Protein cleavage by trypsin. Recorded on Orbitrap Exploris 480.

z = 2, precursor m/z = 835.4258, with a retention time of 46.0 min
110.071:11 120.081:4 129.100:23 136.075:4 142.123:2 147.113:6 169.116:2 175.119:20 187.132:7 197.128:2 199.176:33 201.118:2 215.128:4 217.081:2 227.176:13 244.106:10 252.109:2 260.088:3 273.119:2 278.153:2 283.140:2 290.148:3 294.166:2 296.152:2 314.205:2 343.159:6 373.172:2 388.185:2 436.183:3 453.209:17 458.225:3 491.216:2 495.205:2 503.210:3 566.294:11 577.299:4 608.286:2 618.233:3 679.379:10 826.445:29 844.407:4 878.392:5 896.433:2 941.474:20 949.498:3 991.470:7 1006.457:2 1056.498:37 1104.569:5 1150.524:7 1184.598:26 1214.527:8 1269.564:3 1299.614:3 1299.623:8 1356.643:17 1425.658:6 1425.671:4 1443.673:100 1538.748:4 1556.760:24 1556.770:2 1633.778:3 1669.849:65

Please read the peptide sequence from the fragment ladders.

Given a precursor m/z of 835.4258 and a charge of 2+, the neutral mass equals 1668.837 Da.

Reading the y ions from the C-terminus, with water plus a proton (19.018) as the start:
y1 175.119: +156.101 = R
y2 290.148: +115.029 = D
y3 453.209: +163.061 = Y
y4 566.294: +113.085 = L/I
y5 679.379: +113.085 = L/I
y6 826.445: +147.066 = F
y7 941.474: +115.029 = D
y8 1056.498: +115.024 = D
y9 1184.598: +128.100 = K
y10 1299.623: +115.025 = D
y11 1356.643: +57.020 = G
y12 1443.673: +87.030 = S
y13 1556.760: +113.087 = L/I
Step from the final y ion to the whole peptide (MH+): 113.08 = L/I

Series: b; read from: N-terminus; start: a proton (1.007):
b2 227.176: +226.169 = perhaps L/I + L/I
b3 314.205: +87.029 = S
b(n) 844.407: +530.202 = an unread stretch
b(n) 991.470: +147.063 = F
b(n) 1104.569: +113.099 = L/I

The peptide that matches is LLSGDKDDFLIYDR, with a calculated mass of 1668.836 Da. The ladders do not distinguish L from I.

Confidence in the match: very high, 99%
Annotated peaks: y1 = 175.119, y2 = 290.148, y3 = 453.209, y4 = 566.294, y5 = 679.379, y6 = 826.445, y7 = 941.474, y8 = 1056.498, y9 = 1184.598, y10 = 1299.623, y11 = 1356.643, y12 = 1443.673, y13 = 1556.760, b2 = 227.176, b3 = 314.205, b8 = 844.407, b9 = 991.470, b10 = 1104.569, y2-NH3 = 273.119, y3-NH3 = 436.183, y12-H2O = 1425.658, y13-H2O = 1538.748, parent = 1669.849, internal SGD = 260.088, internal LSGD = 373.172, internal SGDK = 388.185, internal DDFL = 491.216, imm. F = 120.081, imm. Y = 136.075